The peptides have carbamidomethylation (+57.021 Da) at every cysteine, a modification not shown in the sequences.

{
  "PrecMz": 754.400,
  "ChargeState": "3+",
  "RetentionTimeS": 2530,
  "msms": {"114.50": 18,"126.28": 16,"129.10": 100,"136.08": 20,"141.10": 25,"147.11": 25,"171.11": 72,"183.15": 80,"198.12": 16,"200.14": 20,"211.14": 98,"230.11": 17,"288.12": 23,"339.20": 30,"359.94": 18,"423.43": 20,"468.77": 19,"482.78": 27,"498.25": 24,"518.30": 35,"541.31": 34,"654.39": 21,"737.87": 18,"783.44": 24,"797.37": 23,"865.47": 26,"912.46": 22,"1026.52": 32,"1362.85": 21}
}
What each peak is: y1 147.11, y5 541.31, y6 654.39, y7 783.44, y9 1026.52, b2 211.14, b5 498.25, b9 865.47, b10++ 482.78, b11++ 518.30, y1-H2O 129.10, a2 183.15, int. AV 171.11, int. AK 200.14, int. ASE 288.12, int. PAAV 339.20
First choice: (+26.02)-LASEAKPAAVAAENEEIGSHIK, very low
Precursor neutral mass: 2260.178 Da

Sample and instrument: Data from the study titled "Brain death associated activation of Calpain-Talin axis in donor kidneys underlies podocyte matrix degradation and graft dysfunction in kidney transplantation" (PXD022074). The sample was prepared from Homo sapiens. Protease used: trypsin. The instrument in this experiment was Q Exactive HF.